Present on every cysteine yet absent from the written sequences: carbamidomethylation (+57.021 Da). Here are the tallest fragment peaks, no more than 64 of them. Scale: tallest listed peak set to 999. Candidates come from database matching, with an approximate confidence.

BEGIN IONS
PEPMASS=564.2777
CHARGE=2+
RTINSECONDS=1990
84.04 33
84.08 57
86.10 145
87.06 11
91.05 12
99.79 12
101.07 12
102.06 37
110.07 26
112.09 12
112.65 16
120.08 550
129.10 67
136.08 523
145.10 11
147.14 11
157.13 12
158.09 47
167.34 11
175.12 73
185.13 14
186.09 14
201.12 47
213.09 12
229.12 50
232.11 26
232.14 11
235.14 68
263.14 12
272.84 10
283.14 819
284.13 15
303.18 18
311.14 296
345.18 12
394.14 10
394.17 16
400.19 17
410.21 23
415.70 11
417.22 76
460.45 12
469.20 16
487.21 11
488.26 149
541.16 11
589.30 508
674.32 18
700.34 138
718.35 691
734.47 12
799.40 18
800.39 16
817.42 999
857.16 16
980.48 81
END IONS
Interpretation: FYVETANAGR [99%]
PTMs: none
Theoretical neutral mass: 1126.5407 Da
Precursor mass error: +0.1 ppm
Explained intensity: 90%
Bond coverage: 9 of 9
Marked peaks:
175.12,y1
232.14,y2
303.18,y3
417.22,y4
488.26,y5
589.30,y6
718.35,y7
817.42,y8
980.48,y9
311.14,b2
410.21,b3
158.09,y1-NH3
400.19,y4-NH3
700.34,y7-H2O
799.40,y8-H2O
800.39,y8-NH3
283.14,a2
186.09,int. AN
201.12,int. VE-CO
229.12,int. VE
235.14,int. YV-CO
263.14,int. YV
84.04,imm E-H2O
87.06,imm N
102.06,imm E
112.09,imm R-NH3
120.08,imm F
136.08,imm Y

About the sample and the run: Sample: Schistosoma mansoni. Experimental condition: material: esophageal fragment; time: adult, 45 days after mouse infection. Cleaved with trypsin.